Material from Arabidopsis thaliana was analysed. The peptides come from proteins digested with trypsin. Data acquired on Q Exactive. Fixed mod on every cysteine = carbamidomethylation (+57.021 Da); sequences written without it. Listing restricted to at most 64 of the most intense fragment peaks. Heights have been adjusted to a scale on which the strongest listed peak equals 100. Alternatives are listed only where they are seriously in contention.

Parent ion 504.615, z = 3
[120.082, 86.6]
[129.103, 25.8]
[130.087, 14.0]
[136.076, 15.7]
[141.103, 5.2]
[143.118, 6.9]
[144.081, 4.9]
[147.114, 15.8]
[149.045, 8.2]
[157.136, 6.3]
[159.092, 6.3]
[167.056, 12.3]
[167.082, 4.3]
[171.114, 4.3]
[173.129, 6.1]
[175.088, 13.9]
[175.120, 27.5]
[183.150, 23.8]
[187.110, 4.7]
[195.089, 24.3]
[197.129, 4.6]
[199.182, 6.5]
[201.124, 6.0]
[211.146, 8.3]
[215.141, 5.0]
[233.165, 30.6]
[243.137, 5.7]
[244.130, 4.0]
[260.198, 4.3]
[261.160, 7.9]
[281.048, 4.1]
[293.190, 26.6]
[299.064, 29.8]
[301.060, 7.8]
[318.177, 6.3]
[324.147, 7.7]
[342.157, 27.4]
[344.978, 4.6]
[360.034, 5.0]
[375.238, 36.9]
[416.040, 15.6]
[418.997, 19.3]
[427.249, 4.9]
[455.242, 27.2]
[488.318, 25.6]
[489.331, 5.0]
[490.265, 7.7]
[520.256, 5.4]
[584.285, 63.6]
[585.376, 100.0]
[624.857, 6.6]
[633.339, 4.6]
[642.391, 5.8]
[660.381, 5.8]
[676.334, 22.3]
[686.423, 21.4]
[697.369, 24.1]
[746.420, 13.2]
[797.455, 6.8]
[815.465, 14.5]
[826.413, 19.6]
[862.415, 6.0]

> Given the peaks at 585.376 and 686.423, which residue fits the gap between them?
Subtraction gives 101.047, which matches the residue mass of threonine (T) (101.048).

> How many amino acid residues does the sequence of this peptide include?
Residues: 13.

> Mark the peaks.
y1 +R at 175.12, y3 +LS at 375.24, y4 +I at 488.32, y5 +P at 585.38, y5++ at 293.19, y6 +T at 686.42, y7 +E at 815.47, b2 +HG at 195.09, b3 +F at 342.16, b4 +I at 455.24, b5 +E at 584.29, b6 +I at 697.37, b7 +E at 826.41, y7-H2O at 797.46, b3-H2O at 324.15, a4 at 427.25, internal-LS-CO at 173.13, internal-PI-CO at 183.15, internal-LS at 201.12, internal-PI at 211.15, internal-IE-CO at 215.14, internal-FI-CO at 233.17, internal-IE at 243.14, internal-FI at 261.16, Imm-F at 120.08

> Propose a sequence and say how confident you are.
{"HGFIEIETPILSR": 0.99}

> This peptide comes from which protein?
Aspartate--tRNA ligase, chloroplastic/mitochondrial (At4g33760, F4JJT9), residues 237 to 249 (other genes whose proteins hold it: 3).

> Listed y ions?
y1, y3, y4, y5, y6 and y7.